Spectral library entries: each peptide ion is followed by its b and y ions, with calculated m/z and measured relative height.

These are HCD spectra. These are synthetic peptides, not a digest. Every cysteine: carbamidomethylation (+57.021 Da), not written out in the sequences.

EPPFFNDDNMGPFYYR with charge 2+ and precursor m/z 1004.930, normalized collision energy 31
175.119 43 y1
227.103 19 b2
324.155 8 b3
338.182 52 y2
501.246 31 y3
618.292 5 b5
745.367 55 y5
802.388 100 y6
891.883 8 y14++
933.429 32 y7
940.409 49 y15++
1047.472 55 y8
1162.499 41 y9
1277.526 46 y10
1391.568 93 y11
1538.637 38 y12
1685.705 13 y13
1782.758 17 y14

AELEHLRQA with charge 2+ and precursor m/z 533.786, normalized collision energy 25
201.087 50 b2
218.114 8 y2
312.682 19 y5++
314.171 18 b3
374.215 31 y3
377.204 15 y6++
425.233 12 b7++
433.746 100 y7++
443.214 11 b4
487.299 37 y4
489.262 39 b8++
498.267 36 y8++
580.273 25 b5
624.358 63 y5
693.357 21 b6
753.400 46 y6
849.458 19 b7
866.484 41 y7
995.527 2 y8

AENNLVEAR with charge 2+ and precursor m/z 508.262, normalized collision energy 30
175.119 8 y1
201.087 40 b2
246.156 26 y2
315.130 8 b3
375.199 55 y3
408.222 5 y7++
429.173 10 b4
474.267 100 y4
542.257 12 b5
587.351 36 y5
701.394 27 y6
815.437 72 y7

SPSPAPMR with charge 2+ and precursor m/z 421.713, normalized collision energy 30
175.119 12 y1
185.092 52 b2
272.124 13 b3
286.155 34 y5++
329.671 5 y6++
378.197 7 y7++
403.212 40 y3
474.249 20 y4
571.302 100 y5
658.334 58 y6
668.307 2 b7
755.387 3 y7

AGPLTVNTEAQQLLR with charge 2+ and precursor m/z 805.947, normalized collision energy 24
175.119 31 y1
226.119 38 b3
288.203 21 y2
339.203 28 b4
401.287 18 y3
440.250 43 b5
529.346 22 y4
539.319 32 b6
636.849 2 y11++
653.362 10 b7
657.404 19 y5
728.441 35 y6
741.917 99 y13++
754.409 7 b8
770.428 11 y14++
857.484 31 y7
883.452 6 b9
954.489 5 b10
958.532 34 y8
1072.575 100 y9
1082.548 4 b11
1171.643 58 y10
1210.606 3 b12
1272.691 50 y11
1323.690 3 b13
1385.775 5 y12
1436.774 4 b14

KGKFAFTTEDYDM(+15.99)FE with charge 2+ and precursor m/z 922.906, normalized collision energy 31
148.060 24 y1
186.124 24 b2
295.129 100 y2
314.219 25 b3
442.164 43 y3
461.287 18 b4
532.324 37 b5
557.191 8 y4
563.282 21 b10++
644.814 9 b11++
679.393 60 b6
702.328 93 b12++
720.255 9 y5
775.845 36 b13++
780.440 27 b7
849.379 11 b14++
881.488 19 b8
1010.531 20 b9
1125.557 38 b10
1288.621 27 b11
1403.648 39 b12
1550.683 9 b13

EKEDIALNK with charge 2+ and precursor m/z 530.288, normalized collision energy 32
147.113 29 y1
258.145 9 b2
261.156 67 y2
374.240 34 y3
387.187 14 b3
445.277 62 y4
465.766 35 y8++
502.214 7 b4
558.361 31 y5
615.298 5 b5
673.388 47 y6
686.336 7 b6
799.420 6 b7
802.430 100 y7
913.463 4 b8
930.525 2 y8

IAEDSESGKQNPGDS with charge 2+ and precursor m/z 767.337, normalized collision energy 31
106.050 1 y1
185.128 49 b2
221.077 5 y2
314.171 12 b3
375.151 100 y4
429.198 9 b4
489.194 8 y5
516.230 4 b5
580.265 3 b11++
645.273 4 b6
714.815 4 b14++
732.305 7 b7
745.348 4 y7
802.369 19 y8
889.401 32 y9
1018.444 10 y10
1045.480 8 b10
1105.476 13 y11
1159.523 28 b11
1220.503 10 y12
1349.545 8 y13
1420.582 3 y14